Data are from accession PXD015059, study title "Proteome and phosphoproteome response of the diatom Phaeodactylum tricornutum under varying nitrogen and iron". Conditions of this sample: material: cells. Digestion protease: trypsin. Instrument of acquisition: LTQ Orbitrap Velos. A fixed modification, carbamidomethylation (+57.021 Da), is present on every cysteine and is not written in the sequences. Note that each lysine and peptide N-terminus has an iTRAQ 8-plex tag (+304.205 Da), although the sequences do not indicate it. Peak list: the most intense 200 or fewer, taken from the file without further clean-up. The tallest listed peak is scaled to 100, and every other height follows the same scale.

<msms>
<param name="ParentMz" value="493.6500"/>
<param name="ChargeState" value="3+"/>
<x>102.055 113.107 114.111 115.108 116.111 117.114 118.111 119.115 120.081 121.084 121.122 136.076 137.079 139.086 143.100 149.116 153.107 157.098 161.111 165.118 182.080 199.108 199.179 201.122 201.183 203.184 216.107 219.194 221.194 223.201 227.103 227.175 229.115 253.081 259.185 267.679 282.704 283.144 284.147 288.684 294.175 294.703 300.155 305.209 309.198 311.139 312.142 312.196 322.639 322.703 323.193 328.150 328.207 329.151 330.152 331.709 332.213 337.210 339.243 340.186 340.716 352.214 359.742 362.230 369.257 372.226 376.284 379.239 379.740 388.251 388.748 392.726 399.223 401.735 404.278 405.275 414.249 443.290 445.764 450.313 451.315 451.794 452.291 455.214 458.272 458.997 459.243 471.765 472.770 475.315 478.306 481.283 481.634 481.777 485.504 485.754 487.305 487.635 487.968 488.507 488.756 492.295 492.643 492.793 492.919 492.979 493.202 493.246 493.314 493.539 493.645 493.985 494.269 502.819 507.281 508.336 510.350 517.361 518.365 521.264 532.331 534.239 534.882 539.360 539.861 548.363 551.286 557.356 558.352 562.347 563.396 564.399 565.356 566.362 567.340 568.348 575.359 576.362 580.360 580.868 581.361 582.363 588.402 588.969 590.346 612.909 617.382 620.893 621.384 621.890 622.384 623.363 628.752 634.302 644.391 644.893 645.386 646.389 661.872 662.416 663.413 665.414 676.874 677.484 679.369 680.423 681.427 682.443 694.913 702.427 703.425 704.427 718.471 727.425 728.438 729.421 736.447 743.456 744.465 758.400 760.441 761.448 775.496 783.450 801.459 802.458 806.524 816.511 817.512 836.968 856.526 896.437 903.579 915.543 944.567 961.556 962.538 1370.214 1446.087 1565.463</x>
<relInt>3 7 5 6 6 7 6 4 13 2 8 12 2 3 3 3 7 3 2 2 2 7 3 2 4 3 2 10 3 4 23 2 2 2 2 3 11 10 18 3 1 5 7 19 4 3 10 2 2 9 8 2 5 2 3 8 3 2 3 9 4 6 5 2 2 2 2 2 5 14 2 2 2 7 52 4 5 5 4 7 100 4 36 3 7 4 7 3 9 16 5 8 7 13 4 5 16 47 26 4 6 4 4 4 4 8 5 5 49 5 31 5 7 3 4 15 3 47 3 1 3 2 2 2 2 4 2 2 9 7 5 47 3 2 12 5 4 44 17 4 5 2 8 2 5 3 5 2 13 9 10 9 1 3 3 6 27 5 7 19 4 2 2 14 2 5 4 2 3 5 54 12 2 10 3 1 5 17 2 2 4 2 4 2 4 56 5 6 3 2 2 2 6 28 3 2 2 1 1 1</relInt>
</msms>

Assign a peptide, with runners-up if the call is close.
GLTPEILK (prob. 99%)

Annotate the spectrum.
102.055 (imm. E); 113.107 (tag reporter); 114.111 (tag reporter); 115.108 (tag reporter); 116.111 (tag reporter); 117.114 (tag reporter); 118.111 (tag reporter); 119.115 (tag reporter); 121.122 (tag reporter); 282.704 (y2²⁺); 305.209 (whole tag); 328.150 (int TPE); 339.243 (y3²⁺); 340.186 (int PEI); 362.230 (b1); 443.290 (y5-H2O²⁺); 451.315 (y1); 452.291 (y5²⁺); 475.315 (b2); 502.819 (y6²⁺); 548.363 (a3); 558.352 (b3-H2O); 564.399 (y2); 576.362 (b3); 677.484 (y3); 802.458 (b5); 806.524 (y4); 903.579 (y5); 915.543 (b6)

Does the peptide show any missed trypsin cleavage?
No site was missed.

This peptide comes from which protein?
Mitochondrial carrier protein (PHATRDRAFT_42609, B7FNX3), residues 350 to 357.